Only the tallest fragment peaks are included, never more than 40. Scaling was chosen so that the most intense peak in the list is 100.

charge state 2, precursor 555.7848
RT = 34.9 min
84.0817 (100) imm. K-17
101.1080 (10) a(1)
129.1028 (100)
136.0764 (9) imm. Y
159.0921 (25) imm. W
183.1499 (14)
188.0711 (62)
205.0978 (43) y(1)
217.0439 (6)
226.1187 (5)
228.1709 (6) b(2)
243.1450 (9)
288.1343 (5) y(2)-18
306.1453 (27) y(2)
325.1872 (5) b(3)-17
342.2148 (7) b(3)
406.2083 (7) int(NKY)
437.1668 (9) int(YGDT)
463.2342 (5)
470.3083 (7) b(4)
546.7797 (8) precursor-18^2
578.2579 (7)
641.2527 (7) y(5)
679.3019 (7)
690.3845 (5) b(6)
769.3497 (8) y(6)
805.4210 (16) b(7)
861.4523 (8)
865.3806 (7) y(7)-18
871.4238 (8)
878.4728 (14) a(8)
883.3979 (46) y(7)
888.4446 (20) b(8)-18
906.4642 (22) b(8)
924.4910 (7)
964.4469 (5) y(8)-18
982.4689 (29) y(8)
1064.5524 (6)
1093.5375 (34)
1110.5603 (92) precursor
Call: KVNKYGDTW (99%)
Share of listed intensity explained: 66%
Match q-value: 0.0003
Source protein: OCIA domain-containing protein 1 (OCIAD1, Q9NX40)
Position in protein: 235-243
Organism: Homo sapiens
Neutral mass: 1109.555 Da
Order not fixed by the main ion series: Y5-G6

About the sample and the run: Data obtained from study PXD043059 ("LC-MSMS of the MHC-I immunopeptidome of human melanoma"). Biological source: Homo sapiens. Recorded for this sample: extract: MHC class I immunoprecipitated peptides. These peptides were analyzed without prior protease digestion. Source instrument: orbitrap.